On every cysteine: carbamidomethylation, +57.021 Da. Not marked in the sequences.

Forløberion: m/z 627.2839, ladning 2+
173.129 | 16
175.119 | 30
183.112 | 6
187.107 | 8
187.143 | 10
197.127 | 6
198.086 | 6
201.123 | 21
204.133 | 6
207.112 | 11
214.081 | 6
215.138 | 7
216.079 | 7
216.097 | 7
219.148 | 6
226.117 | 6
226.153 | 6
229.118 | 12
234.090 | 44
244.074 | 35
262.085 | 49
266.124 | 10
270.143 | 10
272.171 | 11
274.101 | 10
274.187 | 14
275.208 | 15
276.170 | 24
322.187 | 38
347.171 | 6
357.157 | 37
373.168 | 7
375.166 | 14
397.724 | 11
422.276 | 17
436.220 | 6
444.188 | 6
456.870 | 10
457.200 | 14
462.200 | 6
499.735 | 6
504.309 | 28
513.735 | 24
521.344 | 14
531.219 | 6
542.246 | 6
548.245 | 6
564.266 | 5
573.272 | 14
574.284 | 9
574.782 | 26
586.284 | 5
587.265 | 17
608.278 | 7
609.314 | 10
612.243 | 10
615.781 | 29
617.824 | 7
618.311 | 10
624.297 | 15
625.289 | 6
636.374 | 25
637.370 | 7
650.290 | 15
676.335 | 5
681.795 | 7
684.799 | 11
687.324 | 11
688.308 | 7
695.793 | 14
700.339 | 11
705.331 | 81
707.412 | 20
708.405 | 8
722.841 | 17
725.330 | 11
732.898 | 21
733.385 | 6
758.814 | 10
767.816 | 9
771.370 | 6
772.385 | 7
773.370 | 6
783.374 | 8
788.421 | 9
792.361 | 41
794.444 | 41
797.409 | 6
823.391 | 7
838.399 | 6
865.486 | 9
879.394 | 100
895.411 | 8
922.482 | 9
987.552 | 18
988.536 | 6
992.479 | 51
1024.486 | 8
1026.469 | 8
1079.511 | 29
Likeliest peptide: (carb)-MSISSPGNDFR
Confidence in the match: 85%
PTMs: carbamylation on the N-terminus
Elemental formula: C51H80N16O19S
Precursor mass error: +2.1 ppm
Cleavages seen: 8 of 10
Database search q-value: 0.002
Species: Phaeodactylum tricornutum
Peak annotations:
m/z 175.119: y1
m/z 234.090: a2
m/z 244.074: b2-H2O
m/z 262.085: b2
m/z 322.187: y2
m/z 347.171: a3
m/z 357.157: b3-H2O
m/z 375.166: b3
m/z 444.188: b4-H2O
m/z 462.200: b4
m/z 531.219: b5-H2O
m/z 608.278: y5
m/z 687.324: y6-H2O
m/z 688.308: y6-NH3
m/z 705.331: y6
m/z 792.361: y7
m/z 879.394: y8
m/z 992.479: y9
m/z 1079.511: y10

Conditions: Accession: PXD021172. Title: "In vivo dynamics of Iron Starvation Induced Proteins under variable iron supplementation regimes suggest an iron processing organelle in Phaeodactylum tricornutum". The sample was taken from Phaeodactylum tricornutum. Protein cleavage by trypsin. Run on Q Exactive Plus.